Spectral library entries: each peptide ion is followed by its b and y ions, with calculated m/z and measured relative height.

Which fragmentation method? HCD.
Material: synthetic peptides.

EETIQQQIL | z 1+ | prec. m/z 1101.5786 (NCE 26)
245.186	6	y2
360.140	22	b3
373.245	7	y3
473.224	16	b4
501.303	27	y4
601.283	30	b5
629.362	40	y5
729.341	55	b6
857.400	100	b7
970.484	97	b8

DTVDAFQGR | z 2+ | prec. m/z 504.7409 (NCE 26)
175.119	1	y1
217.082	35	b2
232.140	9	y2
316.150	4	b3
360.199	14	y3
396.704	12	y7^2+
431.177	8	b4
502.214	4	b5
507.267	33	y4
578.305	38	y5
693.331	100	y6
792.400	36	y7

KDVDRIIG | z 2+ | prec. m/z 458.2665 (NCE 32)
189.123	3	y2
244.129	4	b2
307.666	5	b5^2+
343.198	1	b3
364.208	5	b6^2+
420.751	5	b7^2+
573.336	14	y5
614.326	4	b5
672.404	45	y6
727.410	3	b6
787.431	100	y7

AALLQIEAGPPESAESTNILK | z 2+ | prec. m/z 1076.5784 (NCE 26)
147.113	2	y1
256.166	22	b3
260.197	5	y2
369.250	16	b4
487.324	3	y4
497.308	24	b5
588.372	2	y5
610.392	17	b6
643.335	5	y12^2+
675.404	7	y6
739.435	16	b7
804.446	5	y7
810.472	15	b8
867.493	20	b9
875.483	3	y8
892.457	4	y17^2+
948.999	2	y18^2+
962.515	5	y9
1091.558	2	y10
1188.611	7	y11
1285.663	100	y12
1342.685	76	y13
1413.722	37	y14
1542.765	37	y15
1655.849	17	y16
1783.907	5	y17

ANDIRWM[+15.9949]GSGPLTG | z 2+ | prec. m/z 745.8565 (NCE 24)
177.087	39	y2
186.087	7	b2
301.114	19	b3
387.224	24	y4
414.198	5	b4
444.245	17	y5
552.748	18	b10^2+
570.299	24	b5
588.299	11	y7
601.275	49	b11^2+
657.817	55	b12^2+
708.340	100	b13^2+
735.334	5	y8
756.379	10	b6
903.414	37	b7
921.413	8	y9
960.436	11	b8
1047.468	43	b9
1077.515	13	y10
1104.489	73	b10
1305.626	4	y12
1314.626	36	b12

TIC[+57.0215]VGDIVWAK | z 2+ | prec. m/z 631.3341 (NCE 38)
147.113	24	y1
215.139	39	b2
218.150	32	y2
375.170	26	b3
404.229	100	y3
503.298	34	y4
616.382	18	y5
731.409	6	y6
788.430	58	y7
887.499	19	y8
1047.529	26	y9

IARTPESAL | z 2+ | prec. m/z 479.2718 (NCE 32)
132.102	89	y1
185.128	8	b2
203.139	39	y2
270.169	5	b5^2+
290.171	4	y3
334.690	10	b6^2+
341.230	12	b3
378.206	18	b7^2+
413.725	8	b8^2+
442.277	14	b4
516.266	3	y5
539.330	2	b5
668.373	69	b6
755.405	98	b7
773.415	15	y7
826.442	100	b8
844.452	25	y8